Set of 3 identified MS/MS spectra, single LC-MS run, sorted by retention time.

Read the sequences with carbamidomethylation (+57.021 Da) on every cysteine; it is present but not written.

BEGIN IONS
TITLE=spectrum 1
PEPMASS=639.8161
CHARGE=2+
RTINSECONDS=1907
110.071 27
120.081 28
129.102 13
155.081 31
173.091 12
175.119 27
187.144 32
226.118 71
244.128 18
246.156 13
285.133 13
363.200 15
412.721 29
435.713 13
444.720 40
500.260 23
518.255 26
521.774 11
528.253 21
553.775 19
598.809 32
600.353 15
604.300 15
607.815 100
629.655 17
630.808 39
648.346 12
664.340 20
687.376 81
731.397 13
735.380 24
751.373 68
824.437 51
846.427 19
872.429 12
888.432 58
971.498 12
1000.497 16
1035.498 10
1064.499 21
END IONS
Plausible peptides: {"ATAFHSSM[Oxidation]ALAR": 0.99}
PTMs: oxidation on M8
Formula: C54H87N17O17S
Precursor error: -0.8 ppm
Measured neutral mass: 1277.618 Da
Assignments:
ion	m/z
y1	175.12
y2	246.16
y6	664.34
y7	751.37
y8	888.43
y8++	444.72
y9	1035.50
y9++	518.26
y10++	553.78
y11++	604.30
b2	173.09
b3	244.13
b5	528.25
y7-CH4SO	687.38
y8-CH4SO	824.44
y8-CH4SO++	412.72
y8-H2O++	435.71
y9-CH4SO	971.50
y10-CH4SO++	521.77
b2-H2O	155.08
b3-H2O	226.12
a5	500.26
precursor-CH4SO++	607.82
precursor-H2O++	630.81
int(FH)	285.13
imm H	110.07
imm F	120.08

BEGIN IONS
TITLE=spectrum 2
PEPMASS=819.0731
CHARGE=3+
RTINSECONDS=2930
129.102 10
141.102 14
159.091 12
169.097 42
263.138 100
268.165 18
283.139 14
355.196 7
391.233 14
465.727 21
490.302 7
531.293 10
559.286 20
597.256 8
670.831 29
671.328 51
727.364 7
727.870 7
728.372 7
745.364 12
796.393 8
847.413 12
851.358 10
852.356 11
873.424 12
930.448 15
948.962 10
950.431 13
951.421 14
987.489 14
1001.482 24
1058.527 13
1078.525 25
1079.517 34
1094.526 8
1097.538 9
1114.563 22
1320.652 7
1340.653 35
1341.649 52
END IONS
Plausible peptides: {"PAVSGFWQGALPGQ[Deamidated]AGTSHDVKPF": 0.98}
PTMs: deamidation on Q14
Formula: C113H163N29O33
Precursor error: +0.3 ppm
Measured neutral mass: 2454.197 Da
Assignments:
ion	m/z
y2	263.14
y3	391.23
y4	490.30
y9	987.49
y10	1058.53
y13	1341.65
y13++	671.33
y14++	727.87
y18++	948.96
y21++	1094.53
b2	169.10
b3	268.17
b4	355.20
b6	559.29
b7	745.36
b8	873.42
b9	930.45
b10	1001.48
b11	1114.56
y17-NH3++	847.41
b11-NH3	1097.54
a2	141.10
a6	531.29
imm W	159.09
y14++ iso1	728.37

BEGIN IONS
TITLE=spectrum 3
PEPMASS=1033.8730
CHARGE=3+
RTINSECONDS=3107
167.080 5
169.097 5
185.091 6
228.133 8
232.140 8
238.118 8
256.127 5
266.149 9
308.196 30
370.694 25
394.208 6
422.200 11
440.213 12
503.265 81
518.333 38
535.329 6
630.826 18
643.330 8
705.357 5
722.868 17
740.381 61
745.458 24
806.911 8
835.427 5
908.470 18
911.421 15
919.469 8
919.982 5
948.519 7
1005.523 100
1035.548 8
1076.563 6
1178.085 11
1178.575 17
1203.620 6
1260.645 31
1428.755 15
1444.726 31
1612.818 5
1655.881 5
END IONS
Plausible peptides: {"VQPPLPLPGFESPAGPAPSPSAPPAPPWQGR": 0.90}
PTMs: none
Formula: C145H215N37O39
Precursor error: -0.2 ppm
Measured neutral mass: 3098.597 Da
Assignments:
ion	m/z
y2	232.14
y5	643.33
y6	740.38
y6++	370.69
y8	908.47
y9	1005.52
y9++	503.27
y10	1076.56
y12	1260.65
y12++	630.83
y14	1444.73
y14++	722.87
y16	1612.82
y16++	806.91
y17++	835.43
y19++	919.47
y24++	1178.09
b2	228.13
b7	745.46
b17	1655.88
int(SP-H2O)	167.08
int(PA)	169.10
int(SP)	185.09
int(SPA-H2O)	238.12
int(SPA)	256.13
int(PAP)	266.15
int(PPL)	308.20
int(PAGPA)	394.21
int(PSPSA)	440.21
int(PPLPL)	518.33

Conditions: The analysed material came from Homo sapiens. Precursor fragmentation: HCD.